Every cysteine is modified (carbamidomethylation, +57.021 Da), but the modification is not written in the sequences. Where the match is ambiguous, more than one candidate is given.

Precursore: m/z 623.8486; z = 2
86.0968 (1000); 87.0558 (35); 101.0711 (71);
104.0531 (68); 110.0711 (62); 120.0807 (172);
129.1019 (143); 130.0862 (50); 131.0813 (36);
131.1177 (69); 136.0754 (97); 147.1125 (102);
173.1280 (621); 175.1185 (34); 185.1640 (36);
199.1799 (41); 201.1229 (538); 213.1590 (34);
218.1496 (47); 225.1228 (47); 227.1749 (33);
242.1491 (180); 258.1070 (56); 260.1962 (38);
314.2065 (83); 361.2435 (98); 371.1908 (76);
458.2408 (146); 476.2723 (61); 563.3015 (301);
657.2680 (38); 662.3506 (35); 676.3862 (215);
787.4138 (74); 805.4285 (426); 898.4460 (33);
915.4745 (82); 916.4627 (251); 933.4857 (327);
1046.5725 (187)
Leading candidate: SLIQEISDTLK (99%)
Chemical formula: C54H95N13O20
Theoretical neutral mass: 1245.6816 Da
Precursor error: +0.8 ppm
Explained intensity: 86%
Backbone bonds with an ion: 9 of 10
Order taken from the database: S1-L2
Annotation:
86.0968 (1000) imm. L/I; 87.0558 (35) n/a; 101.0711 (71) imm. Q;
104.0531 (68) n/a; 110.0711 (62) n/a; 120.0807 (172) n/a;
129.1019 (143) y1-H2O; 130.0862 (50) y1-NH3; 131.0813 (36) n/a;
131.1177 (69) n/a; 136.0754 (97) n/a; 147.1125 (102) y1;
173.1280 (621) a2; 175.1185 (34) n/a; 185.1640 (36) n/a;
199.1799 (41) int(LI-CO); 201.1229 (538) b2; 213.1590 (34) n/a;
218.1496 (47) n/a; 225.1228 (47) n/a; 227.1749 (33) int(LI);
242.1491 (180) int(IQ); 258.1070 (56) int(QE); 260.1962 (38) y2;
314.2065 (83) b3; 361.2435 (98) y3; 371.1908 (76) int(IQE);
458.2408 (146) y8-H2O++; 476.2723 (61) y4; 563.3015 (301) y5;
657.2680 (38) n/a; 662.3506 (35) n/a; 676.3862 (215) y6;
787.4138 (74) y7-H2O; 805.4285 (426) y7; 898.4460 (33) n/a;
915.4745 (82) y8-H2O; 916.4627 (251) y8-NH3; 933.4857 (327) y8;
1046.5725 (187) y9

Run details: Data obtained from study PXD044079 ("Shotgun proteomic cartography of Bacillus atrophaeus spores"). In terms of species, the sample is from Bacillus atrophaeus ATCC 9372. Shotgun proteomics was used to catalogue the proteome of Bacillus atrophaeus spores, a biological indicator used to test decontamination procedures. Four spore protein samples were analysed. Recorded for this sample: strain: ATCC 9372; material: spores; extract: SDS-PAGE single band, trypsin digest. Digestion: trypsin. The instrument in this experiment was Q Exactive HF.